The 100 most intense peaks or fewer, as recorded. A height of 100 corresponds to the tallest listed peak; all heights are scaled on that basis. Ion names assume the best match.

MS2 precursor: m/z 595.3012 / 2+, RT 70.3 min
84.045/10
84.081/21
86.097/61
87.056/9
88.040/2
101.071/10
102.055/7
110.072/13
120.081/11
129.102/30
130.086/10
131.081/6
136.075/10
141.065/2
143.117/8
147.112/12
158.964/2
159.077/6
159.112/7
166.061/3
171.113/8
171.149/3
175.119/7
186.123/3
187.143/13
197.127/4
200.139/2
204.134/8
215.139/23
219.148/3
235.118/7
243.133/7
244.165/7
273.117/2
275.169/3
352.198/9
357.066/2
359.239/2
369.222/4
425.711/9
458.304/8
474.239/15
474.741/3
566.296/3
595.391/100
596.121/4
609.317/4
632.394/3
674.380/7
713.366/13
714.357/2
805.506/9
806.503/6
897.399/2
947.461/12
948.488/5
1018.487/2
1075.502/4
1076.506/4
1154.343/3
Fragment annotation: 147.112 [y_1] | 204.134 [y_2] | 275.169 [y_3] | 566.296 [y_5] | 713.366 [y_6] | 425.711 [y_7^2] | 947.461 [y_8] | 474.239 [y_8^2] | 243.133 [b_2] | 129.102 [y_1-H2O] | 130.086 [y_1-NH3] | 186.123 [y_2-H2O] | 102.055 [a_1] | 215.139 [a_2] | 235.118 [int. PH] | 84.045 [imm. E-H2O] | 84.081 [imm. K-NH3] | 86.097 [imm. L/I] | 101.071 [imm. Q] | 110.072 [imm. H] | 120.081 [imm. F] | 136.075 [imm. Y] | 474.741 [y_8^2 13C]
Best hit: EIPHFYQAGK
Est. probability: 0.99
Next best: none close
Modified residues: none
Theoretical neutral mass: 1188.5928 Da
Precursor mass error: -4.1 ppm
Matched intensity: 53%
Backbone bonds with an ion: 7 of 9
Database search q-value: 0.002
Species: Saccharomyces cerevisiae
Order taken from the database: E1-I2, Y6-Q7

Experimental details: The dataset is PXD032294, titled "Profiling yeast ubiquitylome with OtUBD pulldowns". The origin of the sample is Saccharomyces cerevisiae. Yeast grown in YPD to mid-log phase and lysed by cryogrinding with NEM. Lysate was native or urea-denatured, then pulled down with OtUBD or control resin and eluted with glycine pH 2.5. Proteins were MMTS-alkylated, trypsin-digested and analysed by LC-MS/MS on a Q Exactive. Experimental condition: material: whole cell lysate, affinity pulldown eluate; medium: YPD; time: mid-exponential phase. The protease here was trypsin. Instrument = Q Exactive.